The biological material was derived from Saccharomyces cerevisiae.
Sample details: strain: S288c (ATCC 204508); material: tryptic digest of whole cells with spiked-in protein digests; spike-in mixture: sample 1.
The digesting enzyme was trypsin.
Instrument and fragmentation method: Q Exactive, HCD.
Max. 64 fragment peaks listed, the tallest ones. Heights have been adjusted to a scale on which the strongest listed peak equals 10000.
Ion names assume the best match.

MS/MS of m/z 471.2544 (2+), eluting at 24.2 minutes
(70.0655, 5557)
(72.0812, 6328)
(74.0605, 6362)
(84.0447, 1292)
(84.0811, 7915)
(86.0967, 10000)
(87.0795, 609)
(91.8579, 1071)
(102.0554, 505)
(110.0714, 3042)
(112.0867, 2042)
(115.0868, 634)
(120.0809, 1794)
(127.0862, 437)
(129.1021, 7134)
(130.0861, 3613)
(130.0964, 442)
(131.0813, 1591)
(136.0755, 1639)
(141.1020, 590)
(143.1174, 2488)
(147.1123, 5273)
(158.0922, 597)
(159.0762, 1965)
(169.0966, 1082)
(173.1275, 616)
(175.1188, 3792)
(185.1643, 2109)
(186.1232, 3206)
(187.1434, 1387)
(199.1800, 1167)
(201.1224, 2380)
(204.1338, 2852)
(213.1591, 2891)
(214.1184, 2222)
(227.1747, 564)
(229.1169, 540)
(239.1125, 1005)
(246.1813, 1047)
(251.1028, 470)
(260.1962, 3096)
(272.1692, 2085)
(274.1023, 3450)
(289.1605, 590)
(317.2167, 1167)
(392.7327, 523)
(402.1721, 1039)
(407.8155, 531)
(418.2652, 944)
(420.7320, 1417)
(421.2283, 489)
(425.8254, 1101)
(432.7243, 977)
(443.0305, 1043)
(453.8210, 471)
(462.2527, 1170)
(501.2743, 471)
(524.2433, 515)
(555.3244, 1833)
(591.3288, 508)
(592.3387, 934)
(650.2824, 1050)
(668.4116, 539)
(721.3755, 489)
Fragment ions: y1 +K = 147.1123 | y2 +G = 204.1338 | y3 +L = 317.2167 | y4 +T = 418.2652 | y5 +H = 555.3244 | y6 +I = 668.4116 | y8++ +GD = 420.7320 | b2 +TG = 159.0762 | b3 +D = 274.1023 | b5 +IH = 524.2433 | y1-H2O = 129.1021 | y1-NH3 = 130.0861 | y2-H2O = 186.1232 | y4-NH3++ = 201.1224 | a1 = 74.0605 | a2 = 131.0813 | prec-H2O++ = 462.2527 | immonium K-NH3 = 84.0811 | immonium L/I = 86.0967 | immonium H = 110.0714
First choice: TGDIHTLGK [0.99]
Mods: none | Chemical formula: C40H68N12O14 | Mass error: -3.8 ppm | Explained intensity: 52% | Backbone bonds with an ion: 8 of 8 | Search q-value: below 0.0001 | Protein match: Protein translocation protein SEC63 (SEC63, P14906) | Location: 386-394 | Neutral mass: 940.494 Da | Residues the ladder does not order: none